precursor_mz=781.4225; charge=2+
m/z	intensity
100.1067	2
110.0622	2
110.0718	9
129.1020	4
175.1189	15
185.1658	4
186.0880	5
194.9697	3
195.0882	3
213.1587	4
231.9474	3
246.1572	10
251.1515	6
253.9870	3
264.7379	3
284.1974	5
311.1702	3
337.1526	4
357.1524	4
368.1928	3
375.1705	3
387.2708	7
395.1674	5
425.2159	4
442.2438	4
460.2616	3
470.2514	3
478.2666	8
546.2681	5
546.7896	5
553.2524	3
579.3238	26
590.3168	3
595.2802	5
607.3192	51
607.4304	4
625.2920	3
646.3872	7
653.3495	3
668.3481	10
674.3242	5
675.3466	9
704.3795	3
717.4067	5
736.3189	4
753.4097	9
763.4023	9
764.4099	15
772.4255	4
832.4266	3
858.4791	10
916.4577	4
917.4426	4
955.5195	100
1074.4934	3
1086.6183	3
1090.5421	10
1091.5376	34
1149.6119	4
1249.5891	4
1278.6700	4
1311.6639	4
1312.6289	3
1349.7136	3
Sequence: LVAEGHPPDSVITAR
Match confidence: very strong
Formula: C68H112N20O22
Mass error: +2.8 ppm
Explained intensity: 56%
Backbone bonds with an ion: 9 of 14
Protein: GDP-L-fucose synthase (fcl, Q1ML33)
Location: 24-38
Neutral mass: 1560.830 Da
What each peak is:
100.1067	2	?
110.0622	2	?
110.0718	9	imm(H)
129.1020	4	?
175.1189	15	y(1)
185.1658	4	a(2)
186.0880	5	?
194.9697	3	?
195.0882	3	internal GH
213.1587	4	b(2)
231.9474	3	?
246.1572	10	y(2)
251.1515	6	?
253.9870	3	?
264.7379	3	?
284.1974	5	b(3)
311.1702	3	?
337.1526	4	?
357.1524	4	?
368.1928	3	?
375.1705	3	?
387.2708	7	?
395.1674	5	internal AEGH
425.2159	4	?
442.2438	4	?
460.2616	3	?
470.2514	3	?
478.2666	8	y(9) 2+
546.2681	5	?
546.7896	5	y(10) 2+
553.2524	3	?
579.3238	26	a(6)
590.3168	3	?
595.2802	5	?
607.3192	51	b(6)
607.4304	4	?
625.2920	3	?
646.3872	7	y(6)
653.3495	3	?
668.3481	10	?
674.3242	5	?
675.3466	9	y(13) 2+
704.3795	3	b(7)
717.4067	5	?
736.3189	4	?
753.4097	9	?
763.4023	9	?
764.4099	15	?
772.4255	4	precursor-H2O 2+
832.4266	3	?
858.4791	10	y(8)
916.4577	4	b(9)
917.4426	4	?
955.5195	100	y(9)
1074.4934	3	?
1086.6183	3	?
1090.5421	10	?
1091.5376	34	?
1149.6119	4	y(11)
1249.5891	4	?
1278.6700	4	?
1311.6639	4	?
1312.6289	3	?
1349.7136	3	?

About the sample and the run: Proteolysis: trypsin. Instrument used: Orbitrap Exploris 480. Fragmentation used: HCD.